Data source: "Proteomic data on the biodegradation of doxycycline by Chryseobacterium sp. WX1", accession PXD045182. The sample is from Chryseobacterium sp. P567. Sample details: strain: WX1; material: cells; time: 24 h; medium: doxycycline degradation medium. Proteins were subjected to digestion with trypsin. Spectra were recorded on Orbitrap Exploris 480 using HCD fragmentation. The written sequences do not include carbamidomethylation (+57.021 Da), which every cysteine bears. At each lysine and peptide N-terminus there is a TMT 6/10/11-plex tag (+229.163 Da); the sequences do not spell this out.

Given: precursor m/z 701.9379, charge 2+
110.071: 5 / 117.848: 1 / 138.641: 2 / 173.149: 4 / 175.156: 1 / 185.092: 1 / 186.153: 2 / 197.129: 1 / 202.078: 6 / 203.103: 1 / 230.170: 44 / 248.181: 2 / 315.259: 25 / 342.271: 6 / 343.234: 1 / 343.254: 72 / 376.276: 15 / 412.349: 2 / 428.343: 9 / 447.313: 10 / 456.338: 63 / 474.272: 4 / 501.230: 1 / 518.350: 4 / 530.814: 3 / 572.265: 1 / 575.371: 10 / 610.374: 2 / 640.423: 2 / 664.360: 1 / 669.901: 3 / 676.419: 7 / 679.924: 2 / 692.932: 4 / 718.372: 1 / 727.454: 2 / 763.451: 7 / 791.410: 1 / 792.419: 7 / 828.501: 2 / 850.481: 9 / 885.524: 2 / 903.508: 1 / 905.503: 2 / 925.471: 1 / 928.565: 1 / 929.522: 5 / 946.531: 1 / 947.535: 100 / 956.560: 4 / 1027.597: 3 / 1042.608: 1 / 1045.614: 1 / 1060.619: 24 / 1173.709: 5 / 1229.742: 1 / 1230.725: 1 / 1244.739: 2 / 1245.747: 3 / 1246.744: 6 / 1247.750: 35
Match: IIPSSTGAAK
ID confidence: very strong, 99%
Chemical formula: C57[13C]8H113N13[15N]2O18
Calculated monoisotopic mass: 1401.8597 Da
Precursor error: +1.1 ppm
Explained intensity: 79%
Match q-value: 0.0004
Observed mass: 1401.861 Da
Matched peaks:
- 947.535: y8
- 343.254: b1
- 456.338: b2
- 230.170: intact tag
- 315.259: a1
- 1060.619: y9
- 376.276: y1
- 575.371: y4
- 447.313: y2
- 428.343: a2
- 850.481: y7
- 763.451: y6
- 676.419: y5
- 929.522: y8-H2O
- 518.350: y3
- 956.560: b8
- 692.932: precursor-H2O++
- 474.272: y8++
- 1027.597: b9
- 530.814: y9++
- 640.423: b4
- 727.454: b5
- 828.501: b6
- 885.524: b7
- 185.092: internal-PS
- 1042.608: y9-H2O
- 501.230: internal-PSSTGA
- 928.565: a8